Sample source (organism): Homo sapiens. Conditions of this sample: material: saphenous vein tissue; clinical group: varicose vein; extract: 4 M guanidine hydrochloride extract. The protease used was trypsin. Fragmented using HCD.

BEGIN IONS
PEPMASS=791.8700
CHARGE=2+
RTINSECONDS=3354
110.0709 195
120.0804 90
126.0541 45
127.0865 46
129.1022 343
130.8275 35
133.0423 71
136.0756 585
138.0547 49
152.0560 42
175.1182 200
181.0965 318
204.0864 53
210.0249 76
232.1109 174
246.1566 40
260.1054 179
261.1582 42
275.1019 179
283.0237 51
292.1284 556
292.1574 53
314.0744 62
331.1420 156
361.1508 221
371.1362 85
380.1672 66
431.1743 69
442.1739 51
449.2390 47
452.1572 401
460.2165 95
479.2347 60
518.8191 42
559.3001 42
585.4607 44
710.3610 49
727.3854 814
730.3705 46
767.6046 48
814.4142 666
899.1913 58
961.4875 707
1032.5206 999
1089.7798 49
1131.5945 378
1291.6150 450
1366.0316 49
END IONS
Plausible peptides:
* YQC[Carbamidomethyl]VAFSPAGQQAR (confidence 0.90)
PTMs: carbamidomethylation on C3
Elemental formula: C68H103N21O21S
Error: -6.5 ppm
Matched intensity: 73%
Bonds covered: 9 of 13
Observed mass: 1581.725 Da
Order not fixed by the main ion series: Y1-Q2, P8-A9, G10-Q12
Interpreted peaks:
175.1182,y1
246.1566,y2
559.3001,y5
727.3854,y7
814.4142,y8
961.4875,y9
1032.5206,y10
1131.5945,y11
1291.6150,y12
292.1284,b2
452.1572,b3
710.3610,y7-17
275.1019,b2-17
232.1109,C[Carbamidomethyl]V-28 internal
260.1054,C[Carbamidomethyl]V internal
331.1420,C[Carbamidomethyl]VA internal
120.0804,imm F
133.0423,imm C(cam)
136.0756,imm Y